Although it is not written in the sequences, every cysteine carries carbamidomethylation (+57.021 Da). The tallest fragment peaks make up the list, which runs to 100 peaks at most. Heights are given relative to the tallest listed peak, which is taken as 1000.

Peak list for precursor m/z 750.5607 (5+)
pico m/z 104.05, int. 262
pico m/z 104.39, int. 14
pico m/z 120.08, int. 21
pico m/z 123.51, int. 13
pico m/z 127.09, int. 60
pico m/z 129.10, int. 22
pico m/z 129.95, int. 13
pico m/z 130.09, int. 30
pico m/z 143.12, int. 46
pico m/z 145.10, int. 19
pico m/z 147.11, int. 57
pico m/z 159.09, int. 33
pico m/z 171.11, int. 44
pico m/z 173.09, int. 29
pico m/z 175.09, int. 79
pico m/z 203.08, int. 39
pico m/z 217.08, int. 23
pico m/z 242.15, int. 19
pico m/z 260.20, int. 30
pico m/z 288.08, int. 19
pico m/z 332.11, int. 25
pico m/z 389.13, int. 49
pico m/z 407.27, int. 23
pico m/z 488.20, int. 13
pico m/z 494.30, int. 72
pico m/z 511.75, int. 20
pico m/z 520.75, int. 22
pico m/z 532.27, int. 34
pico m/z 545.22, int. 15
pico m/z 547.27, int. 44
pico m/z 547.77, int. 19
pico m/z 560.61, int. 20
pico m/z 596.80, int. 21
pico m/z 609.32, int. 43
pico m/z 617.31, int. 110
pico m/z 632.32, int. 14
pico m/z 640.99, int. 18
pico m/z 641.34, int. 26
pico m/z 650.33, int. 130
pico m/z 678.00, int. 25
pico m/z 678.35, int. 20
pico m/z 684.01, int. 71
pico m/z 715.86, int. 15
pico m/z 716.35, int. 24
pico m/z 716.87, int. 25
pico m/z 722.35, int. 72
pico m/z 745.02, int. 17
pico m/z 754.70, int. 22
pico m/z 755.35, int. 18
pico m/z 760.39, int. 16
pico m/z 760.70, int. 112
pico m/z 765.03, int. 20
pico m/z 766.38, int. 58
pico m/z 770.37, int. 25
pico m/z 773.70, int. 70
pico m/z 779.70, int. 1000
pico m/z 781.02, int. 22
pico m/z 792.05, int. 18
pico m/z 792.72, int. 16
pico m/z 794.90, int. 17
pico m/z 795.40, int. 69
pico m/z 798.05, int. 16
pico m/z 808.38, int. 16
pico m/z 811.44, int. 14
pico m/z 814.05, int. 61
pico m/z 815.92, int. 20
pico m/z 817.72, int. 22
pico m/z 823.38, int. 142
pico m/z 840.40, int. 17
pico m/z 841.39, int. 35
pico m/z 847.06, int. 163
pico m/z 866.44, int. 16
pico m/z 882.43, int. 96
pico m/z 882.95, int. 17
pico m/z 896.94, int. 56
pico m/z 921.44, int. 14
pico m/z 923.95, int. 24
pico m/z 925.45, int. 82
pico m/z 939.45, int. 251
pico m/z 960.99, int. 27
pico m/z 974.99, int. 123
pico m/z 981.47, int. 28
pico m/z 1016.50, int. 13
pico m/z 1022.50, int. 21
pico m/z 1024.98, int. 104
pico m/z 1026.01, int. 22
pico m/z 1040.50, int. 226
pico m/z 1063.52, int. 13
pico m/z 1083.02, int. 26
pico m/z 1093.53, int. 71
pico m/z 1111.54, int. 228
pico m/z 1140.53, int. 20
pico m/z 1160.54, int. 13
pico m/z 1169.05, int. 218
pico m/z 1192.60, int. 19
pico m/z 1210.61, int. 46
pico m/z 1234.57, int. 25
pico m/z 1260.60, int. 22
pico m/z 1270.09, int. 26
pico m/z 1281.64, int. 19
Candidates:
- ADRAGVLAGHDNRVSCLGVTDDGMAVATGSWDSFLK, 98%
Mods: only the fixed ones
Theoretical neutral mass: 3747.7733 Da
Error: -1.7 ppm
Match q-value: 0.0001
Taxon: Homo sapiens
Observed mass: 3747.767 Da
Explained peaks: 147.11 (y1 +K) | 260.20 (y2 +L) | 407.27 (y3 +F) | 494.30 (y4 +S) | 609.32 (y5 +D) | 795.40 (y6 +W) | 882.43 (y7 +S) | 939.45 (y8 +G) | 1040.50 (y9 +T) | 520.75 (y9^2+) | 1111.54 (y10 +A) | 1210.61 (y11 +V) | 1281.64 (y12 +A) | 1093.53 (y31^3+) | 811.44 (b9) | 1063.52 (b11 +HD) | 532.27 (b11^2+) | 716.87 (b14^2+ +NRV) | 760.39 (b15^2+ +S) | 840.40 (b16^2+ +C) | 560.61 (b16^3+) | 896.94 (b17^2+ +L) | 925.45 (b18^2+ +G) | 617.31 (b18^3+) | 974.99 (b19^2+ +V) | 650.33 (b19^3+) | 684.01 (b20^3+ +T) | 1083.02 (b21^2+ +D) | 722.35 (b21^3+) | 1140.53 (b22^2+ +D) | 760.70 (b22^3+) | 1169.05 (b23^2+ +G) | 779.70 (b23^3+) | 1234.57 (b24^2+ +M) | 823.38 (b24^3+) | 1270.09 (b25^2+ +A) | 847.06 (b25^3+) | 129.10 (y1-H2O) | 130.09 (y1-NH3) | 921.44 (y8-H2O) | 1022.50 (y9-H2O) | 511.75 (y9-H2O^2+) | 547.27 (y10-H2O^2+) | 1192.60 (y11-H2O) | 596.80 (y11-H2O^2+) | 632.32 (y12-H2O^2+) | 1160.54 (b12-NH3) | 1016.50 (b20-H2O^2+) | 143.12 (int. LG-CO) | 145.10 (int. AT-CO) | 171.11 (int. LG) | 173.09 (int. AT) | 175.09 (int. MA-CO) | 203.08 (int. MA) | 217.08 (int. TD) | 242.15 (int. LAG) | 288.08 (int. DDG) | 332.11 (int. TDD) | 389.13 (int. TDDG) | 104.05 (imm M) | 120.08 (imm F) | 159.09 (imm W)

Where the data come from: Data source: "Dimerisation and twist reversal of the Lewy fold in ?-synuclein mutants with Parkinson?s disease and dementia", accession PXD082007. The sample was prepared from Homo sapiens. Conditions of this sample: material: brain; extract: sarkosyl-insoluble fraction; method: label-free LC-MS/MS, Q Exactive Plus. The digestion used trypsin. Fragmented by HCD.